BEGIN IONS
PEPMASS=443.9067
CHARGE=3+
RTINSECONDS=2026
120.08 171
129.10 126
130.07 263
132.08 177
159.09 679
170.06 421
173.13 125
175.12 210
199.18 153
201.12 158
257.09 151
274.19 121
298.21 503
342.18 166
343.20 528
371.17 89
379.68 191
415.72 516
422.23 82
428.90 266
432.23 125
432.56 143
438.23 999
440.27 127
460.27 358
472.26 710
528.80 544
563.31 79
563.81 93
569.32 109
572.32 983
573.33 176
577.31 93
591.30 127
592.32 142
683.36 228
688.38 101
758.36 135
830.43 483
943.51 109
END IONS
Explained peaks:
120.08  immonium F
159.09  immonium W
173.13  internal-SL-CO
175.12  y1
201.12  internal-SL
342.18  y5²⁺
415.72  y6²⁺
438.23  prec-NH3³⁺
440.27  y3
472.26  y7²⁺
528.80  y8²⁺
563.31  y9-H2O²⁺
563.81  y9-NH3²⁺
569.32  y4
572.32  y9²⁺
683.36  y5
830.43  y6
943.51  y7
Sequence: WSLIFNEHKR - secure, 99%
Formula: C62H92N18O15 | Calculated mass: 1328.6990 Da | Precursor neutral mass: 1328.698 Da | Residues the ladder does not order: H8-K9

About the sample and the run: Conditions of this sample: run type: standard. Fragmentation type: HCD. Material: synthetic peptides.